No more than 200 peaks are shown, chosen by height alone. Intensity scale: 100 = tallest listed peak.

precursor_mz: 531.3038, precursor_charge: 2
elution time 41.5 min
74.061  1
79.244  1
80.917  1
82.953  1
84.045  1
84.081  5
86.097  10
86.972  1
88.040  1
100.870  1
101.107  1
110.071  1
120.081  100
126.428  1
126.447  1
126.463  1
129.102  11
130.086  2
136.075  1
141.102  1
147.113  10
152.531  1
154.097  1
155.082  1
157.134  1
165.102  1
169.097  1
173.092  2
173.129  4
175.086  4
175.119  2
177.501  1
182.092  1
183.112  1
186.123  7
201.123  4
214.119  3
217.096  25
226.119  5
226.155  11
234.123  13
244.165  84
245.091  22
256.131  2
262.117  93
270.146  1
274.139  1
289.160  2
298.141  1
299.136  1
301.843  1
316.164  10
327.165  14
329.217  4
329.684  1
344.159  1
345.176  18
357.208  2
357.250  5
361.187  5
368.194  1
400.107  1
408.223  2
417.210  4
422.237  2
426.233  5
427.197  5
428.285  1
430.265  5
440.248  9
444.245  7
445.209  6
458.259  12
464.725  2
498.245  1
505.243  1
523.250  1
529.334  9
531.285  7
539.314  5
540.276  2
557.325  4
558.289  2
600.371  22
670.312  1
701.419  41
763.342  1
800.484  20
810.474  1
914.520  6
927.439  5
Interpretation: FNVTATAIPK
ID confidence: very strong, 99%
Chemical formula: C49H80N12O14
Protein match: CDP-diacylglycerol--serine O-phosphatidyltransferase (SMACR_03504, A0A8S8ZGI6)
Residues whose order the peaks leave open: F1-N2
Peak annotations: 74.061 T immonium, 84.081 K-NH3 immonium, 86.097 L/I immonium, 101.107 K immonium, 120.081 F immonium, 129.102 y1-H2O+, 130.086 y1-NH3+, 147.113 y1+, 155.082 internal-TA-H2O, 173.092 internal-TA, 173.129 internal-VT-CO, 183.112 internal-VT-H2O, 186.123 internal-NV-CO, 201.123 internal-VT, 214.119 internal-NV, 226.155 y2-H2O+, 234.123 a2+, 244.165 y2+, 245.091 b2-NH3+, 256.131 internal-TAT-H2O, 262.117 b2+, 274.139 internal-TAT, 344.159 b3-NH3+, 345.176 internal-TATA, 357.250 y3+, 361.187 b3+, 428.285 y4+, 445.209 b4-NH3+, 529.334 y5+, 600.371 y6+, 701.419 y7+, 800.484 y8+

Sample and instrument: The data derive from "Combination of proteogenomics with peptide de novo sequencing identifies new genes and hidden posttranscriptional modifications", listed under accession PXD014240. Sample source (organism): Sordaria macrospora. Experimental condition: strain: R19027 (wild type); genotype: wild type; genome: PRJNA391581; material: mycelium; time: 7 days; medium: BMM liquid medium; method: trypsin digestion, pH 8. The protease here was trypsin.